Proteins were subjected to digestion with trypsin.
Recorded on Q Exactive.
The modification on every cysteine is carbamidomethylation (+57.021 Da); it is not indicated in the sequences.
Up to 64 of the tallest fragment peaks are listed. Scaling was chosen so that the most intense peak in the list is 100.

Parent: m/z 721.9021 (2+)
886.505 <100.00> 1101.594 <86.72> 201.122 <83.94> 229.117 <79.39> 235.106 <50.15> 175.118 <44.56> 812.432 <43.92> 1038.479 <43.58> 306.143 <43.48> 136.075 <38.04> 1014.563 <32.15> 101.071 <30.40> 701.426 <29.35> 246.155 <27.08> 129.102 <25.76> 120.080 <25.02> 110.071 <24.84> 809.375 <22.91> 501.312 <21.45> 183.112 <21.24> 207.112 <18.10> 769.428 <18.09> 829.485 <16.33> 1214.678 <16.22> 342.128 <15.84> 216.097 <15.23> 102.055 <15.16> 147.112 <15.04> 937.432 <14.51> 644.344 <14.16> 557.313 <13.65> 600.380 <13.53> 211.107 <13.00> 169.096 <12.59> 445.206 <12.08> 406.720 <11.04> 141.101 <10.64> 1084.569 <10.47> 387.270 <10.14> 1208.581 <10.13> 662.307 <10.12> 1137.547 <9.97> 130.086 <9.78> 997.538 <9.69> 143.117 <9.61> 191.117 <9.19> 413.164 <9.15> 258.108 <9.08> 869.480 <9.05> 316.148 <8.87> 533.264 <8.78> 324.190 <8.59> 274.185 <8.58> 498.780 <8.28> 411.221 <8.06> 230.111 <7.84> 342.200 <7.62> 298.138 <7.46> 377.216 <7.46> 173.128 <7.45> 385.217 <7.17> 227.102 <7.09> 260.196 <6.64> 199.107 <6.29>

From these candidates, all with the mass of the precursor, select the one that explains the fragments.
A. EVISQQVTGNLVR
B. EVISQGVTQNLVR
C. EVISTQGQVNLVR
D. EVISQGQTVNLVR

D: EVISQGQTVNLVR. Matched b and y ions stand at 10 for A, 11 for B, 10 for C and 13 for D.

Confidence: very strong, 99%
Peak annotations: 886.505 y8, 1101.594 y10, 201.122 a2, 229.117 b2, 175.118 y1, 1014.563 y9, 101.071 imm. Q, 701.426 y6, 501.312 y4, 829.485 y7, 1214.678 y11, 216.097 SQ internal, 102.055 a1, 600.380 y5, 211.107 b2-H2O, 1084.569 y10-NH3, 387.270 y3, 997.538 y9-NH3, 869.480 y8-NH3, 324.190 b3-H2O, 274.185 y2, 498.780 y9-H2O²⁺, 411.221 b4-H2O, 230.111 QT internal, 342.200 b3